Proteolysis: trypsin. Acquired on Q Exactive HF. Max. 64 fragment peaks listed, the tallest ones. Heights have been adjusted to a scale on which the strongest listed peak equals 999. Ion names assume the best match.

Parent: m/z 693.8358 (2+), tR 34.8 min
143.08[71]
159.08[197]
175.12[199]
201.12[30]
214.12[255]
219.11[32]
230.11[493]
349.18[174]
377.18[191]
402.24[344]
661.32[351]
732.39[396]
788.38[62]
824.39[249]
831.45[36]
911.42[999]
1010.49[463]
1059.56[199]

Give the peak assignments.
175.12 [y1], 402.24 [y4], 661.32 [y7], 824.39 [y8], 911.42 [y9], 1010.49 [y10], 159.08 [b2], 230.11 [b3], 377.18 [b4], 349.18 [a4], 143.08 [AA internal], 219.11 [AF internal]

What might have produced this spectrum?
SAAFVSYGSDGGIR - 99%

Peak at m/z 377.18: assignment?
The ion at m/z 377.18 is b4, corresponding to the first 4 residues (SAAF), charge 1+.

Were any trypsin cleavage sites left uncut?
None present.